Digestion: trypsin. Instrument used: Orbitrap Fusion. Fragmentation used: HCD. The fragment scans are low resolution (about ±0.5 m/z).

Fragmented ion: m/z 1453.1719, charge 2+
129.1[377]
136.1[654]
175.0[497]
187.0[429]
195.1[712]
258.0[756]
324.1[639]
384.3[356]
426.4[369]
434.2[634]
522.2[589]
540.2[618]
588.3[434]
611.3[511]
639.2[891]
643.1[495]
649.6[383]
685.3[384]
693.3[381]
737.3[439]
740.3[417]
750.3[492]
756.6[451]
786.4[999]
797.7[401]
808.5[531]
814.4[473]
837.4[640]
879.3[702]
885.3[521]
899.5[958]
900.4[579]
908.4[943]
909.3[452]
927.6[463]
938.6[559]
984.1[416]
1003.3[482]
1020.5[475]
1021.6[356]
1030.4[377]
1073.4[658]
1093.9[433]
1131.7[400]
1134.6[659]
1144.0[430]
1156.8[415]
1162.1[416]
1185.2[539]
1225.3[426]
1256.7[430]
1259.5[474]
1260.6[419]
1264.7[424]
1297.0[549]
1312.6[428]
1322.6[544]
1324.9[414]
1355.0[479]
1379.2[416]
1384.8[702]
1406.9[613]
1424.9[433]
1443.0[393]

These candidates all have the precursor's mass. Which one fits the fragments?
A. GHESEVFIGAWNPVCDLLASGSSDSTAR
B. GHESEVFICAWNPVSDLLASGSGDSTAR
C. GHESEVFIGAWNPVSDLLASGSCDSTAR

Answer: B (GHESEVFICAWNPVSDLLASGSGDSTAR). b and y ions with a match: 12 for A, 17 for B and 9 for C.

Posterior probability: 0.99
Labelled peaks: 175.0 -> y1; 195.1 -> b2; 324.1 -> b3; 434.2 -> y4; 540.2 -> b5; 639.2 -> b6; 693.3 -> y7; 750.3 -> y8; 786.4 -> b7; 837.4 -> y9; 899.5 -> b8; 900.4 -> b8 13C; 908.4 -> y10; 909.3 -> y10 13C; 1073.4 -> b10; 1134.6 -> y12; 1259.5 -> b11; 1260.6 -> b11 13C; 1424.9 -> y27++